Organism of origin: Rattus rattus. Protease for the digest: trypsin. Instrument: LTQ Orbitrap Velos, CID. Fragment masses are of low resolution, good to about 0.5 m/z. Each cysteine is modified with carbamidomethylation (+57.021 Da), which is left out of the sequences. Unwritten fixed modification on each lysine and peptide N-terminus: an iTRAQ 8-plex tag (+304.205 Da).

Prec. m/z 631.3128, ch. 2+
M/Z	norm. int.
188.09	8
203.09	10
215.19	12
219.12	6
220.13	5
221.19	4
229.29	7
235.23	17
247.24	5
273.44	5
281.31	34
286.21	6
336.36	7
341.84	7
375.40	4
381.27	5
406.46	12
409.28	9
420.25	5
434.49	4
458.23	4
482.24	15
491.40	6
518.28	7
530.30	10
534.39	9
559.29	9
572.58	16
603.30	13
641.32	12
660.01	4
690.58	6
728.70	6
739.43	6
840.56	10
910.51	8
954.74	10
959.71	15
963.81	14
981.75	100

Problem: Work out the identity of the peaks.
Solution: y2 at 281.31; b1 at 406.46; b2 at 534.39; b3-H2O at 603.30; y6 at 641.32; b4-H2O at 690.58; b6 at 910.51; b7 at 981.75

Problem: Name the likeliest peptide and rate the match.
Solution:
* TQSSDSAYV: 98%

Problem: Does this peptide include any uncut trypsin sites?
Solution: None were missed.

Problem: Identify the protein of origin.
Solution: Gap junction delta-2 protein (Gjd2, O70610, Rattus norvegicus), residues 313 to 321.

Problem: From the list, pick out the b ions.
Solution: b1, b2, b6 and b7.

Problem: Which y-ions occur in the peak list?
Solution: y2 and y6.